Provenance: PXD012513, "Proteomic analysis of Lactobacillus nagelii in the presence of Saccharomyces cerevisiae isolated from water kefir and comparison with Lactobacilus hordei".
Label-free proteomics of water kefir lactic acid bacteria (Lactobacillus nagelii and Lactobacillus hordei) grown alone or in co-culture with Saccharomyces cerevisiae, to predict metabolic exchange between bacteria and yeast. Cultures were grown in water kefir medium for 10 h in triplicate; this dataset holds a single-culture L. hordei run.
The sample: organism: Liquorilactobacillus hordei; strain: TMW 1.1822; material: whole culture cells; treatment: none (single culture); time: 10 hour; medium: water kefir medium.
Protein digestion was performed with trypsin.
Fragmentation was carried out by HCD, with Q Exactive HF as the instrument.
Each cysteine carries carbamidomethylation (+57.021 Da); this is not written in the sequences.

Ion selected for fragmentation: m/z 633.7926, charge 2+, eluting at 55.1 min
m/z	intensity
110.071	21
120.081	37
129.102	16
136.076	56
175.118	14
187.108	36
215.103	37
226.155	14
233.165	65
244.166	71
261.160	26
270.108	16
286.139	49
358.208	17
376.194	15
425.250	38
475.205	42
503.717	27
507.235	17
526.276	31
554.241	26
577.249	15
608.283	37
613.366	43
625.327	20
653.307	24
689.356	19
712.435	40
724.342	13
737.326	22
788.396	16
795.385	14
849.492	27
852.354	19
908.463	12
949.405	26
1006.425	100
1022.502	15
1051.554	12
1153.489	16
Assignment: IFGPDETMSNR (prob. 80%) or LFGPDETMSNR (prob. 20%)
Leucine and isoleucine cannot be told apart here.
Observed mass: 1265.571 Da
Matched peaks, assuming the first:
* 120.081 = imm F
* 175.118 = y1
* 233.165 = a2
* 261.160 = b2
* 270.108 = internal GPD
* 376.194 = y3
* 475.205 = y8^2+
* 503.717 = y9^2+
* 507.235 = y4
* 577.249 = y10^2+
* 608.283 = y5
* 737.326 = y6
* 852.354 = y7
* 949.405 = y8
* 1006.425 = y9
* 1153.489 = y10
Likely also present: DVAMHVAAINPK (2+, m/z 633.34): b2 215.103, y2 244.166, b3 286.139, y3 358.208, b5 554.241, y6 613.366, b6 653.307, y7 712.435, b7 724.342, b8 795.385, y8 849.492, b9 908.463, b10 1022.502